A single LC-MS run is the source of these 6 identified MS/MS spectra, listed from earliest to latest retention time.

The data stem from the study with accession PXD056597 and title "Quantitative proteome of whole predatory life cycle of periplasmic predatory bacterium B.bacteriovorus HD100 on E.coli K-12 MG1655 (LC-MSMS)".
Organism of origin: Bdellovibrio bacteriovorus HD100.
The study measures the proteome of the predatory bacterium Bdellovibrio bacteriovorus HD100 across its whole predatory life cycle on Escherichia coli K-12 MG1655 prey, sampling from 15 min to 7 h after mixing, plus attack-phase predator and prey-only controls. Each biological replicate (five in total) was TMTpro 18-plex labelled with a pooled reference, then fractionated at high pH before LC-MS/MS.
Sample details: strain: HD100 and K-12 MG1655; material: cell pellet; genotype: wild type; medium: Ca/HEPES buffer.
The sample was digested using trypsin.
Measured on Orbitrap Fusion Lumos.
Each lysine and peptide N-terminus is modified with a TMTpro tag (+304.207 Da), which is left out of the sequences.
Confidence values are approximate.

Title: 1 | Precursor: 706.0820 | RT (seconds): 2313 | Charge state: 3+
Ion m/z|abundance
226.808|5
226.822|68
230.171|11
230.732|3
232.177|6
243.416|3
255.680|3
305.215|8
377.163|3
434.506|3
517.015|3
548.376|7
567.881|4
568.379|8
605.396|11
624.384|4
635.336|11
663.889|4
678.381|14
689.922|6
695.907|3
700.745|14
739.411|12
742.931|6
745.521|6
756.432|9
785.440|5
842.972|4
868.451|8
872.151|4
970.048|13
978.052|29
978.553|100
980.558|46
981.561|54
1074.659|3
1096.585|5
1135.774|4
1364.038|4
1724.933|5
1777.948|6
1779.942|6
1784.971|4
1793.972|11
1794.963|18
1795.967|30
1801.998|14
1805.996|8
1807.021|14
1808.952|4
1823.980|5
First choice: YRDENPKGPK - 0.90
Peak labels:
y(2) 548.376
y(3) 605.396
y(5)^2+ 567.881
b(2) 624.384
b(3) 739.411
b(4) 868.451
b(7)^2+ 756.432
intact tag 305.215

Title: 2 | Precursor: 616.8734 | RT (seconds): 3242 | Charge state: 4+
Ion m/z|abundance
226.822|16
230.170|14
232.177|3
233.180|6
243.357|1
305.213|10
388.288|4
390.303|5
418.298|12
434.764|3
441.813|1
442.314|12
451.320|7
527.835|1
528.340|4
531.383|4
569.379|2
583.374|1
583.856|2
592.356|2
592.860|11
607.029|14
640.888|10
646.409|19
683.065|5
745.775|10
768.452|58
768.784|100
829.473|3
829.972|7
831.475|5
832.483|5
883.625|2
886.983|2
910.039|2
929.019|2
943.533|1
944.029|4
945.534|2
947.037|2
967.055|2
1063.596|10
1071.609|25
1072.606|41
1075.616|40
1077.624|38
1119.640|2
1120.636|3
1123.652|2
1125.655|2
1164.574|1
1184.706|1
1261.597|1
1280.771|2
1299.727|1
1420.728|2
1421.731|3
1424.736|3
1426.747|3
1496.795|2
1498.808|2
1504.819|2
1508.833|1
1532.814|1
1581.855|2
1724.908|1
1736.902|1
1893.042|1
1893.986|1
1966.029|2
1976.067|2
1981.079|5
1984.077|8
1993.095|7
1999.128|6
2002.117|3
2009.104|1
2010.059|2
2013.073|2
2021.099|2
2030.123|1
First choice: ILDSKDEGDKK - 0.99
Peak labels:
y(1) 451.320
y(2) 883.625
y(2)^2+ 442.314
y(4)^2+ 528.340
y(5) 1184.706
y(5)^2+ 592.860
y(6) 1299.727
y(8)^2+ 910.039
y(8)^3+ 607.029
y(10)^3+ 683.065
b(1) 418.298
b(2) 531.383
b(3) 646.409
b(5)^2+ 583.374
b(6) 1280.771
b(6)^2+ 640.888
b(9) 1581.855
y(5)-H2O^2+ 583.856
a(1) 390.303
intact tag 305.213

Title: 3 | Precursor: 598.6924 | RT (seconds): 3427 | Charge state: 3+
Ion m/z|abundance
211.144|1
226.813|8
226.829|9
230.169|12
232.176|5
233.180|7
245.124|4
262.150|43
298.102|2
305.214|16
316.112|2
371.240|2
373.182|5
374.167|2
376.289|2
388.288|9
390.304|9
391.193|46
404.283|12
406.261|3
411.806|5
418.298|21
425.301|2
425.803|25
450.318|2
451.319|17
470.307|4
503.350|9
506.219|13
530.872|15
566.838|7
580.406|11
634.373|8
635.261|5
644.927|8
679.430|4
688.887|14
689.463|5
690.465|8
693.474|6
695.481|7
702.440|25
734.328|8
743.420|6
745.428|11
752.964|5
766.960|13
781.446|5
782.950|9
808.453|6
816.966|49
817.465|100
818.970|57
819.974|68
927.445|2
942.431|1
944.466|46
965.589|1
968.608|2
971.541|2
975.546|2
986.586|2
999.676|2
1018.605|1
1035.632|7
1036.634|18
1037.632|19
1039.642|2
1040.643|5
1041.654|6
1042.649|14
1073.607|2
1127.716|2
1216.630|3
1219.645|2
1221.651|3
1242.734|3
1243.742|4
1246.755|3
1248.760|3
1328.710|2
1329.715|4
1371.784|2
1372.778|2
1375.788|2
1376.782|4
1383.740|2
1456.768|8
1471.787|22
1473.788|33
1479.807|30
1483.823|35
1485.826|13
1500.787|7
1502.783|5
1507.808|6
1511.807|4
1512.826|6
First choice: IKPLVEDESR - 0.99
Peak labels:
y(2) 262.150
y(3) 391.193
y(4) 506.219
y(5) 635.261
y(6) 734.328
y(8) 944.466
y(9)^2+ 688.887
b(1) 418.298
b(2)^2+ 425.803
b(4)^2+ 530.872
b(5)^2+ 580.406
b(6)^2+ 644.927
b(7)^2+ 702.440
b(8)^2+ 766.960
y(2)-NH3 245.124
y(3)-H2O 373.182
y(3)-NH3 374.167
y(8)-NH3 927.445
a(1) 390.304
intact tag 305.214

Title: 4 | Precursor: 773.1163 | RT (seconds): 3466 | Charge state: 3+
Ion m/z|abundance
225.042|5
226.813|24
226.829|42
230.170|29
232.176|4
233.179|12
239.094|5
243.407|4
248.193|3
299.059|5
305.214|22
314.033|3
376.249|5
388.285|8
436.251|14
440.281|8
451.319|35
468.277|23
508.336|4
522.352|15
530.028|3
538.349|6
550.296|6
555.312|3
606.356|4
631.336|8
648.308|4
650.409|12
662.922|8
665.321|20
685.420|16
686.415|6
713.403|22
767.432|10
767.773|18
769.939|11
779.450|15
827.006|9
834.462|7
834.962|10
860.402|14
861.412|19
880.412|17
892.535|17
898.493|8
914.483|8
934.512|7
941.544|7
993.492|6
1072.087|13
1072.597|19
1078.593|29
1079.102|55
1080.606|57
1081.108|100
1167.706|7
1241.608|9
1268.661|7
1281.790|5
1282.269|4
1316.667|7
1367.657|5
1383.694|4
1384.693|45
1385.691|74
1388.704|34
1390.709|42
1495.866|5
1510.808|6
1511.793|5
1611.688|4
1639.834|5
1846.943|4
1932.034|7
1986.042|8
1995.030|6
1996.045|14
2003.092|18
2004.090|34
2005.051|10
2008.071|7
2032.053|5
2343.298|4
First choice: MNDSQLKLEQAK - 0.99
Peak labels:
y(1) 451.319
y(2) 522.352
y(3) 650.409
y(4) 779.450
y(5) 892.535
y(6)^2+ 662.922
y(9)^2+ 827.006
y(11)^2+ 941.544
b(1) 436.251
b(2) 550.296
b(3) 665.321
b(5) 880.412
b(6) 993.492
b(7)^2+ 713.403
b(8)^2+ 769.939
b(9)^2+ 834.462
b(10)^2+ 898.493
parent-NH3^3+ 767.432
intact tag 305.214
parent-NH3^3+ iso1 767.773
b(9)^2+ iso1 834.962

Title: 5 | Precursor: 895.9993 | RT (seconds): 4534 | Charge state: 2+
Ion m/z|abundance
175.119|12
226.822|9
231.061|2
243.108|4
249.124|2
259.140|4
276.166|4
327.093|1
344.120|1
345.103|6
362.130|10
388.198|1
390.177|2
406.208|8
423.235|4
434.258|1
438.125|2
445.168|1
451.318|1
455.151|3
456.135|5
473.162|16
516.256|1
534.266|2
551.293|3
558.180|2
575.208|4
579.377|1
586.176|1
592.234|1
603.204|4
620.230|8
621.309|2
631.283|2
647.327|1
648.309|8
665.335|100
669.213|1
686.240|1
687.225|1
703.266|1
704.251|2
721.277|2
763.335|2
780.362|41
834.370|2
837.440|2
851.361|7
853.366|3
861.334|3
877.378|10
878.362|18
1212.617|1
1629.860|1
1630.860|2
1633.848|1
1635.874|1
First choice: EFGAQLFDQK - 0.90
Peak labels:
y(1) 451.318
y(2) 579.377
b(1) 434.258
b(5) 837.440
b(8) 1212.617

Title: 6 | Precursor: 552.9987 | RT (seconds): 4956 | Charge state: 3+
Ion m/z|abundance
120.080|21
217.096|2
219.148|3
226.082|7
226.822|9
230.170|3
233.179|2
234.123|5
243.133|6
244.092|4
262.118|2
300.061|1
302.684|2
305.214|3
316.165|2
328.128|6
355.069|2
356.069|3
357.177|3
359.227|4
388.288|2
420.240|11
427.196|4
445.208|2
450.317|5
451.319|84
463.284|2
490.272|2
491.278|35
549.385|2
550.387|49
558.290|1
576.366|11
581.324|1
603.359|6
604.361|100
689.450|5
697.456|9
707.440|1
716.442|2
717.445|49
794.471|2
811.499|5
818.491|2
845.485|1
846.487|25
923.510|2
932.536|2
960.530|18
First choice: DALLENFVK - 0.99
Peak labels:
y(1) 451.319
y(2) 550.387
y(3) 697.456
y(4) 811.499
b(1) 420.240
b(2) 491.278
b(3) 604.361
b(4) 717.445
b(5) 846.487
b(6) 960.530
y(4)-NH3 794.471
y(5)-NH3 923.510
a(2) 463.284
a(3) 576.366
a(4) 689.450
a(5) 818.491
a(6) 932.536
EN-H2O internal 226.082
NF-CO internal 234.123
LE internal 243.133
EN internal 244.092
NF internal 262.118
LEN internal 357.177
immonium F 120.080
intact tag 305.214